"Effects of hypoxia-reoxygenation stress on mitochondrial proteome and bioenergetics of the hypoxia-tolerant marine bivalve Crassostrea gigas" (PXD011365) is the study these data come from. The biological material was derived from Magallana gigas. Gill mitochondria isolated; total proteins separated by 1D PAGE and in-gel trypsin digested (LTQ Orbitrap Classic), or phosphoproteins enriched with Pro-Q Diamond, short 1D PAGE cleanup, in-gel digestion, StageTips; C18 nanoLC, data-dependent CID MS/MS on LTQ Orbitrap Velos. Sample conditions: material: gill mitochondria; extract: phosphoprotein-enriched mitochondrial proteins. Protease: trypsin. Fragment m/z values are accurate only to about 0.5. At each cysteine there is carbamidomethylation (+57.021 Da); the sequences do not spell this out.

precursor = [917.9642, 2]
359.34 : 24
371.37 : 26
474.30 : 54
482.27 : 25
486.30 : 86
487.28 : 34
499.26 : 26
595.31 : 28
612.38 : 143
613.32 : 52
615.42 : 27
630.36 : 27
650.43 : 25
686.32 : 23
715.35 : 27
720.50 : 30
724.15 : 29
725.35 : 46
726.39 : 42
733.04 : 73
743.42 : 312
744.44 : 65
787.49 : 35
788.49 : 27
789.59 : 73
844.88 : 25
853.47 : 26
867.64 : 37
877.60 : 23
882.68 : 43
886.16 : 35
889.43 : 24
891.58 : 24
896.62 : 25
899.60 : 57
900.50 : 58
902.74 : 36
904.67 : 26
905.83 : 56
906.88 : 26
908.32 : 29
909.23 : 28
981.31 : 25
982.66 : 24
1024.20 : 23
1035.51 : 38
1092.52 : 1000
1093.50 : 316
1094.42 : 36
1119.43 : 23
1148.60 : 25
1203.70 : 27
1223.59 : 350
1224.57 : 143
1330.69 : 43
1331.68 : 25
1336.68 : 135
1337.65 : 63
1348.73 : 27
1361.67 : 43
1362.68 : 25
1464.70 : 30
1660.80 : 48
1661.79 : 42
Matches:
#1 DAALQLMPQM(+15.99)FVDALR | 0.99
Modifications: oxidation on M10; Molecular formula: C80H131N21O24S2; Calculated monoisotopic mass: 1833.9117 Da; Error: +1.2 ppm; Backbone bonds with an ion: 9 of 15
Identified fragments: y(3) (359.34), y(4) (474.30), b(5)-NH3 (482.27), b(5) (499.26), b(6)-NH3 (595.31), b(6) (612.38), b(6) isotope (613.32), a(7) (715.35), y(6) (720.50), b(7)-H2O (725.35), y(12)^2 (733.04), b(7) (743.42), b(7) isotope (744.44), y(13)^2 (789.59), y(9) (1092.52), y(9) isotope (1093.50), y(10) (1223.59), y(10) isotope (1224.57), y(11) (1336.68), y(11) isotope (1337.65), b(12) (1361.67), b(12) isotope (1362.68), y(12) (1464.70), b(15) (1660.80), b(15) isotope (1661.79)